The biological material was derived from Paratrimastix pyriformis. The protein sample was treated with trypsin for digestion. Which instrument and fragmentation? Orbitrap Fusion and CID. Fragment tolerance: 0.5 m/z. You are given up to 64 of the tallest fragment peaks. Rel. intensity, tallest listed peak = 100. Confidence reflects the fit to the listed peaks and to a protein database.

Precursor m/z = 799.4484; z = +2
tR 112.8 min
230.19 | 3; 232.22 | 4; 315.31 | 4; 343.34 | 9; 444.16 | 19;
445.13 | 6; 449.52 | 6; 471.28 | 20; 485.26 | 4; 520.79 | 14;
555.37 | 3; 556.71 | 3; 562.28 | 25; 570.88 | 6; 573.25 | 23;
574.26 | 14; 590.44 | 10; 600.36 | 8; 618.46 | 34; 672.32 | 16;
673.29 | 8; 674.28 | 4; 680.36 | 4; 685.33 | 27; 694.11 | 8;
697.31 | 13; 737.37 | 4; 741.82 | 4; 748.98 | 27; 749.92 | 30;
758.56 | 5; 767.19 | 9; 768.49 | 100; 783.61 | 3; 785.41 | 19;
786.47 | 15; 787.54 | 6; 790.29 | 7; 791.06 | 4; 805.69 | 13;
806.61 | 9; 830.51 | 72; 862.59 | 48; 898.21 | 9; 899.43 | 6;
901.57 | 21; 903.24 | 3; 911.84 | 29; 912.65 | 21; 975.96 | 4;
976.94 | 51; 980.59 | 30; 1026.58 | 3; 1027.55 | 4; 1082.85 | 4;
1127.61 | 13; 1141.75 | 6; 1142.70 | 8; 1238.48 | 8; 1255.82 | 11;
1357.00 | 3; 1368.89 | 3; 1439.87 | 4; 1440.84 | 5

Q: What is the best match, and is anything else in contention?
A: (+229.16)-LQFPDAPPTIGGR, probability 99%

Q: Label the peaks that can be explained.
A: y2 = 232.22; a1 = 315.31; b1 = 343.34; b2 = 471.28; y5-H2O = 485.26; y11-H2O++ = 555.37; a3 = 590.44; b3 = 618.46; y7-NH3 = 680.36; y7 = 697.31; y8 = 768.49; b5 = 830.51; b6 = 901.57; y10 = 980.59; y11 = 1127.61; y12 = 1255.82

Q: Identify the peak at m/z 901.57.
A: The ion b6 gives the peak at m/z 901.57; it corresponds to the first 6 residues (LQFPDA), charge 1+.

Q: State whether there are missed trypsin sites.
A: No missed cleavages.

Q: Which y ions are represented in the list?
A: y2, y7, y8, y10, y11 and y12.

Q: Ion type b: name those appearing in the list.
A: b1, b2, b3, b5 and b6.